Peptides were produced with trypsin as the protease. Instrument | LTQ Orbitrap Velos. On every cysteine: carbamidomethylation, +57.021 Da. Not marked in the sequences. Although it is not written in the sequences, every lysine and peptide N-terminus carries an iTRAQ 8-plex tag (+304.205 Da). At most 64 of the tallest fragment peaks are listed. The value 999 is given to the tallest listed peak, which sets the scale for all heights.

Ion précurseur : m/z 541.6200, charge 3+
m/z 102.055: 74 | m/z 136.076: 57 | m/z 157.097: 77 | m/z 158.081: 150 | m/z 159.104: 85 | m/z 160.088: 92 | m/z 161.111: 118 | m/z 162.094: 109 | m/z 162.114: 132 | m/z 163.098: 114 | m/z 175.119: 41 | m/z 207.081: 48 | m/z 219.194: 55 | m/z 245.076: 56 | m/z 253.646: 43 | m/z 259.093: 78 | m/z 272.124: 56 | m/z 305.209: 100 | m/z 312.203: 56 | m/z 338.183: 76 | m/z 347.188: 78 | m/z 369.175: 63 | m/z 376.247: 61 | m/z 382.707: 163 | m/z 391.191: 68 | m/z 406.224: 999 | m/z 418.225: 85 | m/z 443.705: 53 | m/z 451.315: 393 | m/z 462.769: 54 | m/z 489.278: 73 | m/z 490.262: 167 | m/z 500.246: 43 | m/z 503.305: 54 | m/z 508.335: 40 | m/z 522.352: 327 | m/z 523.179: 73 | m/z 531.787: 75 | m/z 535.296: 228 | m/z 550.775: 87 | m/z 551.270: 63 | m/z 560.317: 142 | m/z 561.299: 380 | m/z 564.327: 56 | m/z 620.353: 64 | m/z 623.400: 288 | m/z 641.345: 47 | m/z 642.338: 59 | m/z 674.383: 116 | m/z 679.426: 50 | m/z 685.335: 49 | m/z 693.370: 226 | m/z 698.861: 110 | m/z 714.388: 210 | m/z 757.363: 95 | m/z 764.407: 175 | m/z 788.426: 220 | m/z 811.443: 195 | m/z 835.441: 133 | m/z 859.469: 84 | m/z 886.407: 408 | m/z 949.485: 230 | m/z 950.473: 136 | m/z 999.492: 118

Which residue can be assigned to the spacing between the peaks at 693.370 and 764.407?
Here the gap is 71.037, a match for alanine (A) with its residue mass of 71.037.

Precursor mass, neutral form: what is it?
The neutral mass is 1621.838 Da, from (m/z − 1.00728) × 3.

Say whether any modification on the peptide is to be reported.
Yes, the peptide has deamidation on Q11.

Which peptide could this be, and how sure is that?
1) ASTEAANIAVQ[+0.9840]SR - probable

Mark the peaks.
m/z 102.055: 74 imm. E | m/z 136.076: 57 unassigned | m/z 157.097: 77 unassigned | m/z 158.081: 150 unassigned | m/z 159.104: 85 unassigned | m/z 160.088: 92 unassigned | m/z 161.111: 118 unassigned | m/z 162.094: 109 unassigned | m/z 162.114: 132 unassigned | m/z 163.098: 114 unassigned | m/z 175.119: 41 y1+ | m/z 207.081: 48 unassigned | m/z 219.194: 55 unassigned | m/z 245.076: 56 unassigned | m/z 253.646: 43 unassigned | m/z 259.093: 78 unassigned | m/z 272.124: 56 int EAA | m/z 305.209: 100 whole tag | m/z 312.203: 56 unassigned | m/z 338.183: 76 unassigned | m/z 347.188: 78 unassigned | m/z 369.175: 63 unassigned | m/z 376.247: 61 b1+ | m/z 382.707: 163 unassigned | m/z 391.191: 68 y3+ | m/z 406.224: 999 unassigned | m/z 418.225: 85 unassigned | m/z 443.705: 53 unassigned | m/z 451.315: 393 unassigned | m/z 462.769: 54 unassigned | m/z 489.278: 73 unassigned | m/z 490.262: 167 y4+ | m/z 500.246: 43 unassigned | m/z 503.305: 54 unassigned | m/z 508.335: 40 unassigned | m/z 522.352: 327 unassigned | m/z 523.179: 73 unassigned | m/z 531.787: 75 unassigned | m/z 535.296: 228 unassigned | m/z 550.775: 87 unassigned | m/z 551.270: 63 unassigned | m/z 560.317: 142 unassigned | m/z 561.299: 380 y5+ | m/z 564.327: 56 b3+ | m/z 620.353: 64 unassigned | m/z 623.400: 288 unassigned | m/z 641.345: 47 unassigned | m/z 642.338: 59 unassigned | m/z 674.383: 116 y6+ | m/z 679.426: 50 unassigned | m/z 685.335: 49 unassigned | m/z 693.370: 226 b4+ | m/z 698.861: 110 unassigned | m/z 714.388: 210 unassigned | m/z 757.363: 95 unassigned | m/z 764.407: 175 b5+ | m/z 788.426: 220 y7+ | m/z 811.443: 195 unassigned | m/z 835.441: 133 b6+ | m/z 859.469: 84 y8+ | m/z 886.407: 408 unassigned | m/z 949.485: 230 b7+ | m/z 950.473: 136 unassigned | m/z 999.492: 118 unassigned

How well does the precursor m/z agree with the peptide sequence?
Calculated m/z 541.6265 implies an error of -12.1 ppm.

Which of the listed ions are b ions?
b1, b3, b4, b5, b6 and b7.

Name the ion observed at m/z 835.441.
At m/z 835.441 the ion is b6+, which denotes the first 6 residues (ASTEAA), charge 1+.